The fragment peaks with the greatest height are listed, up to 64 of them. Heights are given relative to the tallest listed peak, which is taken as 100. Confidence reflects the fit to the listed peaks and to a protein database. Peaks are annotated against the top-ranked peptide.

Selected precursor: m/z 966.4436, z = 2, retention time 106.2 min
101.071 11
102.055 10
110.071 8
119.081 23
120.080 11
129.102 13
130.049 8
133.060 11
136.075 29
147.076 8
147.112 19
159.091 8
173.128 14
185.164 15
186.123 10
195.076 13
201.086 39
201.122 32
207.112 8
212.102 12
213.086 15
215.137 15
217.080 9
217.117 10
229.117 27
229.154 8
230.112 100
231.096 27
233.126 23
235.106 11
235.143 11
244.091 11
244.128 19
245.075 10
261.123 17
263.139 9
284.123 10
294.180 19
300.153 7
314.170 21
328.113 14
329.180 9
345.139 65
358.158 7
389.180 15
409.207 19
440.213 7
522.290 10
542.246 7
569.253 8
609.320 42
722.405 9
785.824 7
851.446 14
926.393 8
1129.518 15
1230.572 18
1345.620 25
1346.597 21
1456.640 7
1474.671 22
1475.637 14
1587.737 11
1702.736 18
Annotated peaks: 147.112 (y1), 294.180 (y2), 409.207 (y3), 522.290 (y4), 609.320 (y5), 722.405 (y6), 851.446 (y7), 1230.572 (y10), 1345.620 (y11), 1587.737 (y13), 230.112 (b2), 345.139 (b3), 129.102 (y1-H2O), 1456.640 (y12-H2O), 212.102 (b2-H2O), 213.086 (b2-NH3), 328.113 (b3-NH3), 440.213 (b4-H2O), 569.253 (b5-H2O), 173.128 (int IS-CO), 201.122 (int IS), 217.080 (int DT), 229.117 (int DL), 244.091 (int QD), 245.075 (int ED), 358.158 (int DLE), 101.071 (Q immonium), 102.055 (E immonium), 120.080 (F immonium), 136.075 (Y immonium)
Match: TQDLEDTYDEISIDFK, 99%
Modifications: none | Theoretical neutral mass: 1930.8684 Da | Explained intensity: 56% | Bond coverage: 11 of 15 | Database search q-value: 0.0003 | Protein match: DUF5067 domain-containing protein (GXM18_28665, A0ABX6JGI8) | Protein's organism: Blautia producta

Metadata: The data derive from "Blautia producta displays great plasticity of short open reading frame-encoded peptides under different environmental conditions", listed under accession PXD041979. The sample analysed here came from Blautia producta ATCC 27340 = DSM 2950. Sample details: strain: DSM 2950; genome: CP039126; material: cells; time: exponential phase; medium: YCFA; extract: low-molecular-weight fraction, basic depletion (ACN/TEAB). Proteins were digested with trypsin. Fragmentation: HCD.